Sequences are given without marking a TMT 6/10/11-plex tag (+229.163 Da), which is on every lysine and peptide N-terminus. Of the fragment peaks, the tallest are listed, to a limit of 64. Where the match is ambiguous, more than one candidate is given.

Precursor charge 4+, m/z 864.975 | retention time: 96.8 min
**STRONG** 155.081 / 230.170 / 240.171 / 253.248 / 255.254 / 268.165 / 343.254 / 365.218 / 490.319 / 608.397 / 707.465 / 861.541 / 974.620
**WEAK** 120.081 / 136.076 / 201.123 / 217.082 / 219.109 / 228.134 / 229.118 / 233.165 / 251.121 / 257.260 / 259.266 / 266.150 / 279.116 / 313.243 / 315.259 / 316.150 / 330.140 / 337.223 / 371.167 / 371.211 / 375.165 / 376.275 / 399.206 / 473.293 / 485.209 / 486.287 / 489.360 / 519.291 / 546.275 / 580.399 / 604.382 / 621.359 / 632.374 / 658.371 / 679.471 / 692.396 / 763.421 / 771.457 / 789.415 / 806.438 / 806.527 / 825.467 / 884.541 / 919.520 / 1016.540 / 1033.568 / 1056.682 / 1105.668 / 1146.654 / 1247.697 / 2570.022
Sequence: IPPAVPGIMFLSGGQSEVEATLNLNAMNK
Reliability: firm, 99%
Explained intensity: 76%; Cleavages seen: 15 of 28; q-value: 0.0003; Order not fixed by the main ion series: P2-A4, P6-G7, F10-A20
Peak annotations: 120.081 -> immonium F; 155.081 -> internal PG; 201.123 -> internal LS; 217.082 -> internal SE; 228.134 -> internal LN; 229.118 -> internal EV; 230.170 -> tag ion; 251.121 -> internal MF-CO; 266.150 -> internal PPA; 268.165 -> internal PAV; 279.116 -> internal MF; 315.259 -> a1+; 316.150 -> internal SEV; 330.140 -> internal SGGQ; 343.254 -> b1+; 365.218 -> internal PPAV; 376.275 -> y1+; 399.206 -> internal PGIM; 473.293 -> y2-NH3+; 490.319 -> y2+; 519.291 -> internal PPAVPG; 546.275 -> internal PGIMF; 580.399 -> a4+; 608.397 -> b4+; 621.359 -> y3+; 679.471 -> a5+; 692.396 -> y4+; 707.465 -> b5+; 789.415 -> y5-NH3+; 806.438 -> y5+; 861.541 -> b7+; 919.520 -> y6+; 974.620 -> b8+; 1016.540 -> y7-NH3+; 1033.568 -> y7+; 1105.668 -> b9+; 1146.654 -> y8+; 1247.697 -> y9+

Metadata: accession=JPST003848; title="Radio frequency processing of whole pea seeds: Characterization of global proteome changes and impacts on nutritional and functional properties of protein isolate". Sample species: Lathyrus oleraceus subsp. oleraceus. Experimental condition: material: seed protein isolate. Digested with trypsin. Spectra were acquired on Q Exactive.